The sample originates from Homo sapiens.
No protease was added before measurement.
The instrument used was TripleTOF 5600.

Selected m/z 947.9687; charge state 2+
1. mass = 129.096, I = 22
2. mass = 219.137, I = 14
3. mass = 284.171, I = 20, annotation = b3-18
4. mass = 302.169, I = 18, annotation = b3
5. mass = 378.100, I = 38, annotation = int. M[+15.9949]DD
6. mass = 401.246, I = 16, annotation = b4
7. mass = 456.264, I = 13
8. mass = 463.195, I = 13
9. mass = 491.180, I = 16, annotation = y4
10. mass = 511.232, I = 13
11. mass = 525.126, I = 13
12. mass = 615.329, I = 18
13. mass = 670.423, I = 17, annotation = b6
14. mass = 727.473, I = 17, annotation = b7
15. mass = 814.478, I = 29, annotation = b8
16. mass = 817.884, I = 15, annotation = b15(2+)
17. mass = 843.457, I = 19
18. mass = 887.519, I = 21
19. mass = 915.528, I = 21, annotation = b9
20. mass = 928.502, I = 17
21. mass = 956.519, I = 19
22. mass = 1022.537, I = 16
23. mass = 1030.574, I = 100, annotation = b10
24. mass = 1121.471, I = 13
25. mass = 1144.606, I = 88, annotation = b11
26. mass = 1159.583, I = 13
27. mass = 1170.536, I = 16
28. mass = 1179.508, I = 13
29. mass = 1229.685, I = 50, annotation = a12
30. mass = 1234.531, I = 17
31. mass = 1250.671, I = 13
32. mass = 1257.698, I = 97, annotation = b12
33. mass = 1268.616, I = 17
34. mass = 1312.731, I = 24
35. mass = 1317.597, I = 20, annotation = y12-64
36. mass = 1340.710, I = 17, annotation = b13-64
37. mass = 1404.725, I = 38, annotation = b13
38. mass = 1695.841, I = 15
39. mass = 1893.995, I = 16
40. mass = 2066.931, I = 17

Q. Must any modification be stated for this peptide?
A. Yes. To report: oxidation on M13.

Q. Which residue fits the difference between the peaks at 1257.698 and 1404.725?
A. The distance between the peaks is 147.027, which fits the residue mass of methionine (M) with oxidation, 147.035.

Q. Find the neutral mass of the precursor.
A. Computed: 1893.923 Da. Method: (m/z − 1.00728) × 2.

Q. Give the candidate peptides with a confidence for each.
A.
- STIVLRGSTDNLM[+15.9949]DDIE, 99%

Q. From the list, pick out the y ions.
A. y4.